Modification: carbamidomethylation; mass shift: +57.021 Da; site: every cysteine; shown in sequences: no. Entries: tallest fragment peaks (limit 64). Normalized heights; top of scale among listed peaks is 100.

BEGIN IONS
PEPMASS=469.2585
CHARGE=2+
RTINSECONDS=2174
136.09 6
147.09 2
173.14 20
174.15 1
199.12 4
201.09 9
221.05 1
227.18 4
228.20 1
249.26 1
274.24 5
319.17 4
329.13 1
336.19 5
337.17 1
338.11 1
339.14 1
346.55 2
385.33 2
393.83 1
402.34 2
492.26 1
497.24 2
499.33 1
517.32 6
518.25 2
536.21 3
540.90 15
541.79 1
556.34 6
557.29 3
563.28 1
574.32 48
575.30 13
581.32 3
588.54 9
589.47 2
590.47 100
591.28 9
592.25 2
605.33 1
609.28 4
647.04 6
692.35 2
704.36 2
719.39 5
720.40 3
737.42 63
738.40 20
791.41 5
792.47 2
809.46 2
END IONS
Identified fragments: 136.09 imm(Y); 147.09 y1; 173.14 a2; 201.09 b2; 336.19 a3; 517.32 y4; 536.21 b5; 556.34 y5-H2O; 574.32 y5; 575.30 y5 13C; 692.35 b6; 719.39 y6-H2O; 737.42 y6; 738.40 y6 13C; 791.41 b7; 792.47 b7 13C
Ranked matches:
  SLYGDRVK	50%
  SIYGDRVK	50%
Observed mass: 936.502 Da

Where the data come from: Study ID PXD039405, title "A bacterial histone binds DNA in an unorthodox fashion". Sample details: organism: Bdellovibrio bacteriovorus; material: cells; extract: sucrose gradient top fraction (soluble cytosolic proteins); method: LTQ Orbitrap Velos, CID, 120 min stepped gradient. The proteins were cleaved with trypsin. The experiment used CID for fragmentation. Fragment masses are of low resolution, good to about 0.5 m/z.